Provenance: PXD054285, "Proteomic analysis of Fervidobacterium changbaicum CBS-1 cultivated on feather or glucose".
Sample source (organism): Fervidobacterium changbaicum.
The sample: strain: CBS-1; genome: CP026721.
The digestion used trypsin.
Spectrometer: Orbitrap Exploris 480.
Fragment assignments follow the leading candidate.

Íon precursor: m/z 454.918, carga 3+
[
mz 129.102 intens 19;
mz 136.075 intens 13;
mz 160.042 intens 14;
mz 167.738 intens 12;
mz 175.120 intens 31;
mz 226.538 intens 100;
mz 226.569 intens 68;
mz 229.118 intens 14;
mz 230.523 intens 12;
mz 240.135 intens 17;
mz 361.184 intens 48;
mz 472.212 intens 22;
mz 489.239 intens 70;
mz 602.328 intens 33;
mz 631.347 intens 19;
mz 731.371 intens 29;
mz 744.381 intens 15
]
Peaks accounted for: y1 +R (175.120), y3 +GE (361.184), y4 +Q (489.239), y5 +I (602.328), y6 +E (731.371), y4-NH3 (472.212), b2-NH3 (240.135), VE internal (229.118), Y immonium (136.075)
Top hit: QKYIVEIQGER
Posterior probability: 99%
Mods: none
Molecular formula: C60H99N17O19
Theoretical neutral mass: 1361.7303 Da
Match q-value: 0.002
Protein match: Uncharacterized protein (CBS1_04960, A0ABX5QRW9)
Taxon: Fervidobacterium changbaicum
Observed mass: 1361.732 Da
Residues the ladder does not order: Q1-V5, G9-E10